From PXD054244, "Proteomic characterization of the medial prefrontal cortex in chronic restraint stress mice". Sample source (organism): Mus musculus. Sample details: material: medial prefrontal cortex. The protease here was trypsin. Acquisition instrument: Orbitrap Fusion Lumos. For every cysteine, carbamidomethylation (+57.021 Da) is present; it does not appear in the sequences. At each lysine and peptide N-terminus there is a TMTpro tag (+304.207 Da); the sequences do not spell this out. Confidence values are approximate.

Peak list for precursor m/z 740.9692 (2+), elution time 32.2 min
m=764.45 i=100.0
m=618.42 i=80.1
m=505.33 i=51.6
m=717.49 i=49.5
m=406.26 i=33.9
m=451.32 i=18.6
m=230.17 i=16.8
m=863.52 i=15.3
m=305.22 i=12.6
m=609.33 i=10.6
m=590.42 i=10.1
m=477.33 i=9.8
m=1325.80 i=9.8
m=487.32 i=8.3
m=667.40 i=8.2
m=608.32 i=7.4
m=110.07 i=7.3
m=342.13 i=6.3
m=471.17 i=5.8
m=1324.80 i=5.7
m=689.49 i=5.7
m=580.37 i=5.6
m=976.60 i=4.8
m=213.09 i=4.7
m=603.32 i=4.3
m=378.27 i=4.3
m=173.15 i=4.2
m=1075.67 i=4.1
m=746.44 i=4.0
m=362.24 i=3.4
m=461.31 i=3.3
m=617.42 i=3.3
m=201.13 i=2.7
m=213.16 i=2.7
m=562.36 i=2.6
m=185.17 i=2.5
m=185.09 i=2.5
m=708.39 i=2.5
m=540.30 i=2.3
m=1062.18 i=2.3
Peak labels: 451.32 [y1], 580.37 [y2], 667.40 [y3], 764.45 [y4], 863.52 [y5], 976.60 [y6], 1075.67 [y7], 406.26 [b1], 505.33 [b2], 618.42 [b3], 717.49 [b4], 562.36 [y2-H2O], 746.44 [y4-H2O], 487.32 [b2-H2O], 378.27 [a1], 477.33 [a2], 590.42 [a3], 689.49 [a4], 185.09 [int(PS)], 185.17 [int(VI-CO)], 213.16 [int(VI)], 305.22 [cleaved tag]
Top hit: TVIVPSEK
Confidence: 0.99
PTMs: only the fixed ones
Theoretical neutral mass: 1479.9158 Da
Precursor mass error: +5.4 ppm
Cleavages seen: 7 of 7
Observed mass: 1479.924 Da